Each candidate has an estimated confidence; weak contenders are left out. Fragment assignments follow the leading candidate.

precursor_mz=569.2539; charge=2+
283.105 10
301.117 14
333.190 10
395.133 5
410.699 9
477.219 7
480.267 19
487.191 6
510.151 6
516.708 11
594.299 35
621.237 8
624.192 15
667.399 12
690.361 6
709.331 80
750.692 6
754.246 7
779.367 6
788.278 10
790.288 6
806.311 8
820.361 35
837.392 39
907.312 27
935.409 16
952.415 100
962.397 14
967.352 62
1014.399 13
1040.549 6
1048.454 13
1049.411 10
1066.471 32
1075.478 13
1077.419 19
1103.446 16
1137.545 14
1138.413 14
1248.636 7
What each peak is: y7+ (952.415) | y5+ (709.331) | y6+ (837.392) | y4+ (594.299) | y6-NH3+ (820.361) | y8+ (1066.471) | y3+ (480.267) | b3+ (301.117) | y8-H2O+ (1048.454) | b3-H2O+ (283.105) | y2+ (333.190) | b7-NH3+ (788.278)
Potential peptides: {"ANDQDNFWK": "very high"}
Molecular formula: C50H68N14O17
Precursor mass error: +4.0 ppm
Species: Flavobacterium johnsoniae
Neutral mass: 1136.493 Da
Residues whose order the peaks leave open: W8-K9

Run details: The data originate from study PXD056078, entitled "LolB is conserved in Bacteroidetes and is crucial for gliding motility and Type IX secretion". Organism: Flavobacterium johnsoniae. Proteolytic enzyme: trypsin. The instrument was timsTOF Pro.